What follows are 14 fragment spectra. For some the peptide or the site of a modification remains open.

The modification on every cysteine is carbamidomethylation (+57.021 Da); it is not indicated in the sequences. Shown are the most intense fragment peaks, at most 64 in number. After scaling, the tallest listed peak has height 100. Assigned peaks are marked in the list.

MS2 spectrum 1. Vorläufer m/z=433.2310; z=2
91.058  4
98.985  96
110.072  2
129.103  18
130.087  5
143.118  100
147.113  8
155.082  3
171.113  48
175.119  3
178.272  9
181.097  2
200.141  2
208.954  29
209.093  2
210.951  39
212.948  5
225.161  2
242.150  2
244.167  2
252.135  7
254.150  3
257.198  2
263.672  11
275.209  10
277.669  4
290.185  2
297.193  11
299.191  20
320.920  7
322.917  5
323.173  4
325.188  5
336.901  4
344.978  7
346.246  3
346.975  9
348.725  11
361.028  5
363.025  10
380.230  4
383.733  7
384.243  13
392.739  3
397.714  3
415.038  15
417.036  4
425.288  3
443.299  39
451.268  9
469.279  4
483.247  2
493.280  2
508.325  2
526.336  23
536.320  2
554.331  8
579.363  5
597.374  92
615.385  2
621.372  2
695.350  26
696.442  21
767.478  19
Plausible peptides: no confident match

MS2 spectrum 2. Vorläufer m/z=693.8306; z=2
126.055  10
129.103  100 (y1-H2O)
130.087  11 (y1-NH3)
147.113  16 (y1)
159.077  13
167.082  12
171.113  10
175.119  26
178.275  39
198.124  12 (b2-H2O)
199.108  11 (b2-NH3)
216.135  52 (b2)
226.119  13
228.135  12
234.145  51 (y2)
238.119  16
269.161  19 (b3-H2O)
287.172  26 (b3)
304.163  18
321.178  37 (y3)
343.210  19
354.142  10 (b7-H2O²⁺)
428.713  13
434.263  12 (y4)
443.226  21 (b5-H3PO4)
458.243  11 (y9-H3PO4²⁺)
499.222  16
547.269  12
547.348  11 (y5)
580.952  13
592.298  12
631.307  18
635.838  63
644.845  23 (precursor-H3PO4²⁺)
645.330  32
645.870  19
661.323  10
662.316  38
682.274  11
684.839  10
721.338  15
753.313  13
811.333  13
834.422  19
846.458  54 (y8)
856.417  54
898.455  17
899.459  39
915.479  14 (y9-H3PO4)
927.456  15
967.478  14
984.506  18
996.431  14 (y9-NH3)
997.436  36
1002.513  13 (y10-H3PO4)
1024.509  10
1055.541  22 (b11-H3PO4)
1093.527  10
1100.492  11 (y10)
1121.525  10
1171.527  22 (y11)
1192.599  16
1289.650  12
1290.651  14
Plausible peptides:
1. SKASS(ph)PSDIISSK - 95%

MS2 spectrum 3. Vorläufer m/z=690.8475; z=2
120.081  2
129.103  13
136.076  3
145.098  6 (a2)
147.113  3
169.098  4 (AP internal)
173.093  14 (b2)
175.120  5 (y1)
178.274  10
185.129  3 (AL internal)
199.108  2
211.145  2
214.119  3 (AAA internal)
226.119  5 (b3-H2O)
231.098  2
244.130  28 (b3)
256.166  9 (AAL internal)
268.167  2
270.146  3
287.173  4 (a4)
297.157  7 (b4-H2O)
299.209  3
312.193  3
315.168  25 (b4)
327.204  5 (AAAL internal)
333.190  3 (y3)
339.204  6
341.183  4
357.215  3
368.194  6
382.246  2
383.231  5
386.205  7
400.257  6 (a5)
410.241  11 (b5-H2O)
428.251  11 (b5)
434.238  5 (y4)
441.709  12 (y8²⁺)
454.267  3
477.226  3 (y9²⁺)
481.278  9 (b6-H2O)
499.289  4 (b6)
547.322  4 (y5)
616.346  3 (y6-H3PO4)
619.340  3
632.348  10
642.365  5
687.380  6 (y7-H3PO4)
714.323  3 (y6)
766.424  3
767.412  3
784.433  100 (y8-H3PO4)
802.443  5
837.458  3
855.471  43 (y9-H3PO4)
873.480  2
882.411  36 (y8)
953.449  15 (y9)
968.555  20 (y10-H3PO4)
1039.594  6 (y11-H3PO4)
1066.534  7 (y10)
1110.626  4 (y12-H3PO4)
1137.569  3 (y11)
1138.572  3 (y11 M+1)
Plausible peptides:
1. TAAALAPAS(ph)LTSAR - 99%

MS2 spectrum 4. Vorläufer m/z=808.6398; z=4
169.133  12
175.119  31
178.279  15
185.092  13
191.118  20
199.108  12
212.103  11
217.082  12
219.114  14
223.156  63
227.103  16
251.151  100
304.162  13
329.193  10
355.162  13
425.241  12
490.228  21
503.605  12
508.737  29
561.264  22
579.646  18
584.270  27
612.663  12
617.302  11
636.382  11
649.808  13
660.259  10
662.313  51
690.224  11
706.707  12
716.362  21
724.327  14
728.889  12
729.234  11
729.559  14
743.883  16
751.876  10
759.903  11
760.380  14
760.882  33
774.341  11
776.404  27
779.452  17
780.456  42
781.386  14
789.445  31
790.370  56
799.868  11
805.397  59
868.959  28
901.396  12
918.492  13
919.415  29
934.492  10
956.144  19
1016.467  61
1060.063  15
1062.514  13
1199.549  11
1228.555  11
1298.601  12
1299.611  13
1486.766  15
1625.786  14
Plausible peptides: none found

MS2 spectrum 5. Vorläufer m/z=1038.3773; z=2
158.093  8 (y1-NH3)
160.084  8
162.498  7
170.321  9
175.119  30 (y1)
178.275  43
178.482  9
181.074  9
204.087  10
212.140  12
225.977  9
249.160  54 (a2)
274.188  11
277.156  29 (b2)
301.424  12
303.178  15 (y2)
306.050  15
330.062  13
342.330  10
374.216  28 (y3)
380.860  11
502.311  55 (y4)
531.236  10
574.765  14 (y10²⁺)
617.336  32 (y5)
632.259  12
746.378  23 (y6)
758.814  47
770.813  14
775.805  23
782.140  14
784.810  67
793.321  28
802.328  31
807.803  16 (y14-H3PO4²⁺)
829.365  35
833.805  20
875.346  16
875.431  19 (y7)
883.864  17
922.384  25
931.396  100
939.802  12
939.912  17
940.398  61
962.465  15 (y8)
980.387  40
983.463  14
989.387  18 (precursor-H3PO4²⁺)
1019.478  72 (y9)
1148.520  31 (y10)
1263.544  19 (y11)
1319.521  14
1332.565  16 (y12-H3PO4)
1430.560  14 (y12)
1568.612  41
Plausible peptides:
1. IYSS(ph)DS(ph)DEGSEEDKAQR - 70%
2. IYS(ph)SDS(ph)DEGSEEDKAQR - 25%

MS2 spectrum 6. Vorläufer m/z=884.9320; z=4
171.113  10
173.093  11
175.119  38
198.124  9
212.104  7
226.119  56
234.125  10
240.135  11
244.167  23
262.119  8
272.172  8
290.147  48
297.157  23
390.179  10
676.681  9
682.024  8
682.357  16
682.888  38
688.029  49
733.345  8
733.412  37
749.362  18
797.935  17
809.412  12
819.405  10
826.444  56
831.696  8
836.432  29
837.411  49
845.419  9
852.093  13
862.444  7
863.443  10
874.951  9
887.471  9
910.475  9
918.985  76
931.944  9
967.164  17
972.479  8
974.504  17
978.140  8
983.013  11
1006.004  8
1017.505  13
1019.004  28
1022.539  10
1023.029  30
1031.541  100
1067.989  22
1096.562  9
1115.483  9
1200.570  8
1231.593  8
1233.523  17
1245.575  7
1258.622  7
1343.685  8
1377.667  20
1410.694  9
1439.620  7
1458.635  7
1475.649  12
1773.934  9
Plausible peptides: none found

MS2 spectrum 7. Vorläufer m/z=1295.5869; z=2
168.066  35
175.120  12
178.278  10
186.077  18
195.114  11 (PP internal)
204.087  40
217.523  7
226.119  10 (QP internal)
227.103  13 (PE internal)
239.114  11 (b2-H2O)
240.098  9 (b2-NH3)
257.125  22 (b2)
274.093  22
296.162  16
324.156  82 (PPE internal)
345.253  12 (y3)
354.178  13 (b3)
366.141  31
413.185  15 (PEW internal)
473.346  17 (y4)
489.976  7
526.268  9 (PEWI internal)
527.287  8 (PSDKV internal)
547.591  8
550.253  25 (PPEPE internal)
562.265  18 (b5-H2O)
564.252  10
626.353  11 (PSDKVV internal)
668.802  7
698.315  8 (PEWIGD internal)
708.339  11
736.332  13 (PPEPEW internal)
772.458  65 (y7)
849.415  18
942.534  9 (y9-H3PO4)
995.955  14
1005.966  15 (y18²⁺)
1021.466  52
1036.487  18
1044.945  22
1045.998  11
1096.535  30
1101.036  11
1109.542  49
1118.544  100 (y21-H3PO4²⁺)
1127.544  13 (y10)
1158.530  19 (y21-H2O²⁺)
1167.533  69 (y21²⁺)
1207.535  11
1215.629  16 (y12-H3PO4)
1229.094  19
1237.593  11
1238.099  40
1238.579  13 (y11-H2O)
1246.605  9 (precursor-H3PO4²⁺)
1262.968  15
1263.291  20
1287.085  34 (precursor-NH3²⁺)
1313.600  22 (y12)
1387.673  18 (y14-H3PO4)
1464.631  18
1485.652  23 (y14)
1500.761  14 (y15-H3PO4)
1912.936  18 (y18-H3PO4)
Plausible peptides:
1. QQPPEPEWIGDGESTS(ph)PSDKVVK - 90%

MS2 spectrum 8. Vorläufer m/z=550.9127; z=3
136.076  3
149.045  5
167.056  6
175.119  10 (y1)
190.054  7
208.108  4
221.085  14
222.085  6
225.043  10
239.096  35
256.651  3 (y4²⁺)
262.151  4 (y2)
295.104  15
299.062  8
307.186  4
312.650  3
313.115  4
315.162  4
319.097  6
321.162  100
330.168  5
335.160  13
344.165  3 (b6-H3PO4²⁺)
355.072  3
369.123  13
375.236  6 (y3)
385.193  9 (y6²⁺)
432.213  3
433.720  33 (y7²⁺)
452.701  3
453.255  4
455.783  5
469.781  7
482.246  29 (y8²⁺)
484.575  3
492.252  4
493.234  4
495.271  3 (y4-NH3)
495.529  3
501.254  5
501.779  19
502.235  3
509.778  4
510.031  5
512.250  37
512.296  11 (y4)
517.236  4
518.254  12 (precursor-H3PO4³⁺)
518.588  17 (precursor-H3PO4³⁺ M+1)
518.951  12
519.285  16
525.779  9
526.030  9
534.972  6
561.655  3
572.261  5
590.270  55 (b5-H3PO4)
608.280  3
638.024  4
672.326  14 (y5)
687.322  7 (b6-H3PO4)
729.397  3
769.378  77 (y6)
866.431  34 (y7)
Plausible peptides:
1. RNYSS(ph)PPPCHLSR - 80%
2. RNYS(ph)SPPPCHLSR - 20%

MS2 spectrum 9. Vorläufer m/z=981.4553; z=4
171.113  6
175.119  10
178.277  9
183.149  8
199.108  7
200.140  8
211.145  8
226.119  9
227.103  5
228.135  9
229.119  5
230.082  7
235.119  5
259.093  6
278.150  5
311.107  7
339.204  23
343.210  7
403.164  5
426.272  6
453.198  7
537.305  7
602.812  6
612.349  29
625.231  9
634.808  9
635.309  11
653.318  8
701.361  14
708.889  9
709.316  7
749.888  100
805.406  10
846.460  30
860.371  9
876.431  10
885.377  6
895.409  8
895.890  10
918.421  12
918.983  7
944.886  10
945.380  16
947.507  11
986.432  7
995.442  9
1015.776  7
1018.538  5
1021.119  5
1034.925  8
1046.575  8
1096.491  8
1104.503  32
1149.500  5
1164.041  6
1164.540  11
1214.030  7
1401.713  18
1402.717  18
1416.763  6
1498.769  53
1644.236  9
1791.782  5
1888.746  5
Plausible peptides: unassigned

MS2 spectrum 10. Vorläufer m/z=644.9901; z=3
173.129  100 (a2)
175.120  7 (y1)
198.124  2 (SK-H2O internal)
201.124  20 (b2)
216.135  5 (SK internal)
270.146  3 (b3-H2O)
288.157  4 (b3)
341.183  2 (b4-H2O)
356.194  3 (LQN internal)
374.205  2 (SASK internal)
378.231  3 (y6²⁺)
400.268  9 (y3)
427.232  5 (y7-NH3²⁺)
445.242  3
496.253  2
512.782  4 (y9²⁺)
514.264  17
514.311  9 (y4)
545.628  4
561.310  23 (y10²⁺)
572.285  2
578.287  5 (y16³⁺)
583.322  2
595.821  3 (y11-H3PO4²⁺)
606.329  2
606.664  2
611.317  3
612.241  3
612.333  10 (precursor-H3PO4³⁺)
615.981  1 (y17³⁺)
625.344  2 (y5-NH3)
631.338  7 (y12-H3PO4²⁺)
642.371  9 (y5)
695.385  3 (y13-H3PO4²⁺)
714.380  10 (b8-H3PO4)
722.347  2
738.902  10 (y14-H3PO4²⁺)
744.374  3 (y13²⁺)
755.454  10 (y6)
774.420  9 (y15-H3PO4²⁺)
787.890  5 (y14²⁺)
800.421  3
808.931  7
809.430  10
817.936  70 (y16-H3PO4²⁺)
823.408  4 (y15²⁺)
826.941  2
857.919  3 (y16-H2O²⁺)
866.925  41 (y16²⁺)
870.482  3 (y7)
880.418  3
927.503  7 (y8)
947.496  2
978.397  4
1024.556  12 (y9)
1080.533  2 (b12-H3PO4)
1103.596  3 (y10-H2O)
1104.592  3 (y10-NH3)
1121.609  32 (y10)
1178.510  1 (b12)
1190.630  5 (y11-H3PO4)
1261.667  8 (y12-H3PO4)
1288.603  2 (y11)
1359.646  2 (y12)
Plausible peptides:
1. SISASKAS(ph)PPGDLQNPKR - 99%

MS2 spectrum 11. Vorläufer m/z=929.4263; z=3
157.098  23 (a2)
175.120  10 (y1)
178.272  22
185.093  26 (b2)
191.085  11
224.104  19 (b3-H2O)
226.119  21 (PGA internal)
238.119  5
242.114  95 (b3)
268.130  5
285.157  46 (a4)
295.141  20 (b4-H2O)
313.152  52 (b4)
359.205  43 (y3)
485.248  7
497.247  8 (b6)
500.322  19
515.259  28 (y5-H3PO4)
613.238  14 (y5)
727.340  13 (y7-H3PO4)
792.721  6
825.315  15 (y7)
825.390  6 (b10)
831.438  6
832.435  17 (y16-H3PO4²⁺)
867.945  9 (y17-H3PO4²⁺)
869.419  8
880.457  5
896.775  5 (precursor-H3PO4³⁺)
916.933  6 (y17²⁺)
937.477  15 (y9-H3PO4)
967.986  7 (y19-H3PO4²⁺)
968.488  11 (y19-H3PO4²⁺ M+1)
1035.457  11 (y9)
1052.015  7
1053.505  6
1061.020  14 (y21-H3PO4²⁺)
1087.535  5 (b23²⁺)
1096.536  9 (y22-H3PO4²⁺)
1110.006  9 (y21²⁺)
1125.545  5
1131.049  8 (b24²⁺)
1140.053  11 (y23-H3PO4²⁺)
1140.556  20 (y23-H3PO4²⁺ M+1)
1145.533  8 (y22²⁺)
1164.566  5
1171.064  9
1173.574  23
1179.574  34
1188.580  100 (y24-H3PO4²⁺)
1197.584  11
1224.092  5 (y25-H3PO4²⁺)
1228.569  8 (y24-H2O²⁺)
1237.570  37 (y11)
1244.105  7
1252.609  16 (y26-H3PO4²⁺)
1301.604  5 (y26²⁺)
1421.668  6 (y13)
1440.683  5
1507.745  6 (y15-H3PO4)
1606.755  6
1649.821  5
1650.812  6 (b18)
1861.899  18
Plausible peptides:
1. SPGAPSAGEAEARPSPSTTPLPDSS(ph)PSR - 85%
2. SPGAPSAGEAEARPSPSTTPLPDS(ph)SPSR - 15%

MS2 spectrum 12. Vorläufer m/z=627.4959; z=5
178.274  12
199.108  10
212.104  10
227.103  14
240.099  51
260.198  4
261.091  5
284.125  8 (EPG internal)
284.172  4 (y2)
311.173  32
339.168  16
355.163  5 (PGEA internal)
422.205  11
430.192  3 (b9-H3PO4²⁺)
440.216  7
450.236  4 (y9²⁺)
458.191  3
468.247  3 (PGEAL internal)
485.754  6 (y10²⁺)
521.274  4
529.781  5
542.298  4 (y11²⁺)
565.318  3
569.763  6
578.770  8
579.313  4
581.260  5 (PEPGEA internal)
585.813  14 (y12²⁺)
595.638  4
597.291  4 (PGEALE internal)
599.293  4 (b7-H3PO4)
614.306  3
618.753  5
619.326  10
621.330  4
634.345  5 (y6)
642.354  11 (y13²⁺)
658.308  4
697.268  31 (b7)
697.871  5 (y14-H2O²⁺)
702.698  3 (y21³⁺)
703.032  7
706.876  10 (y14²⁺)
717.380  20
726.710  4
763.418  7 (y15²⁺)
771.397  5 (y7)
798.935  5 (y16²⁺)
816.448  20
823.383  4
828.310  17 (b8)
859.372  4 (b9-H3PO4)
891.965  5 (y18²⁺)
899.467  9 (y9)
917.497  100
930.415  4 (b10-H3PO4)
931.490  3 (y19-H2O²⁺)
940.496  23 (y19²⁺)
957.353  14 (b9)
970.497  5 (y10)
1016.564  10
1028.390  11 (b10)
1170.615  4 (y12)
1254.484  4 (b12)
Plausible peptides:
1. RGSTS(ph)GAMEAPEPGEALELSLAGAHGHGVHK - 40%
2. RGS(ph)TSGAMEAPEPGEALELSLAGAHGHGVHK - 40%
3. RGST(ph)SGAMEAPEPGEALELSLAGAHGHGVHK - 20%

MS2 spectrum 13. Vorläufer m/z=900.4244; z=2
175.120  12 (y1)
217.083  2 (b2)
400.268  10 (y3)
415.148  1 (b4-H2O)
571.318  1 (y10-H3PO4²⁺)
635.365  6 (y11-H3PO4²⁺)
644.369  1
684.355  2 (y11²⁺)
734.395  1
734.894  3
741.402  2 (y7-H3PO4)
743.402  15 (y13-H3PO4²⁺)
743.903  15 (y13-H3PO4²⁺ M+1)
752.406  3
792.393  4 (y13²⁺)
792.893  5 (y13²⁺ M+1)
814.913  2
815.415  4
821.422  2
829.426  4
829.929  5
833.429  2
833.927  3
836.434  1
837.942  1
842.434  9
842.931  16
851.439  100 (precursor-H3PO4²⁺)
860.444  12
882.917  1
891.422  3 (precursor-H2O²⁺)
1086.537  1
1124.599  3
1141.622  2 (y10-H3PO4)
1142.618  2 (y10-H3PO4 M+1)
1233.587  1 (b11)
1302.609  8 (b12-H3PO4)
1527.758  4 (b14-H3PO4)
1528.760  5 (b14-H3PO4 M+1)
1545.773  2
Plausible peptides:
1. TDSEKPFRGSQS(ph)PKR - 95%

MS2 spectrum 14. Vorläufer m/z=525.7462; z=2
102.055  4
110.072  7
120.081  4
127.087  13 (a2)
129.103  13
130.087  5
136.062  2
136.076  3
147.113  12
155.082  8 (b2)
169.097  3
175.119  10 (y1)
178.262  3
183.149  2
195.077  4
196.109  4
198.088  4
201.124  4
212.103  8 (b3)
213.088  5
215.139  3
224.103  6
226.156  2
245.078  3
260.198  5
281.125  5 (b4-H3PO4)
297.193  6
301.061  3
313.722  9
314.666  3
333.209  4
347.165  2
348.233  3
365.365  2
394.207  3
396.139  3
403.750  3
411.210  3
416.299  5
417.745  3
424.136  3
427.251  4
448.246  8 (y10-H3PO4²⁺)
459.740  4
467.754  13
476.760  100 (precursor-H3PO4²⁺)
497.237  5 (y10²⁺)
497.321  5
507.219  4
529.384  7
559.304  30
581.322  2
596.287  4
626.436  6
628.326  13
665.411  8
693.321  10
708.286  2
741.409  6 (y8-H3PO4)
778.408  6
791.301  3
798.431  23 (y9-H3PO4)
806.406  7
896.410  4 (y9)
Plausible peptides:
1. GPGS(ph)RAAAGAR - 99%

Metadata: Species in the dataset: Saccharomyces cerevisiae and Homo sapiens. MS/MS acquired on Orbitrap Fusion Lumos.